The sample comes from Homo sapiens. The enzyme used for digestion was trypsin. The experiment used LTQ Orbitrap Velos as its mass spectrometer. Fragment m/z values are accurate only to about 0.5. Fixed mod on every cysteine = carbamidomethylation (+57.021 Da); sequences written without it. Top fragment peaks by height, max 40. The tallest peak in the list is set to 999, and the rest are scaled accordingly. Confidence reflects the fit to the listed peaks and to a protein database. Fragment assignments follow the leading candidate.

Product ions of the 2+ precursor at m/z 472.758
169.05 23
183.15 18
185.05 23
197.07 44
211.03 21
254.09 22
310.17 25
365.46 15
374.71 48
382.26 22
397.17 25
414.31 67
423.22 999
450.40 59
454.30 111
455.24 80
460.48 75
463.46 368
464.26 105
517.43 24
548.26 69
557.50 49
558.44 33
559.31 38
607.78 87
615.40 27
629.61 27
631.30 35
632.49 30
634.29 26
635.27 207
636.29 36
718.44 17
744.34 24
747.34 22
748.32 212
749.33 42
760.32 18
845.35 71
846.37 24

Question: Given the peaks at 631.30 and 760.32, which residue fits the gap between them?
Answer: A residue mass of 129.04, that of glutamate (E), matches the observed gap of 129.02.

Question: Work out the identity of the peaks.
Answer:
  185.05 y1+
  548.26 y4+
  635.27 y5+
  748.32 y6+
  374.71 y6++
  845.35 y7+
  423.22 y7++
  197.07 b2+
  310.17 b3+
  397.17 b4+
  631.30 b6+
  760.32 b7+
  169.05 a2+
  463.46 precursor-H2O++
  636.29 y5+ isotope
  749.33 y6+ isotope
  846.37 y7+ isotope

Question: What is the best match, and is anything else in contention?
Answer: VPLSAYER[Label:13C(6)15N(4)]
How sure: 99%

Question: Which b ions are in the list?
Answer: b2, b3, b4, b6 and b7.

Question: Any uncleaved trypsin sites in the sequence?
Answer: No site was missed.

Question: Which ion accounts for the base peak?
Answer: m/z 423.22 corresponds to y7++, i.e. the last 7 residues (PLSAYER), charge 2+.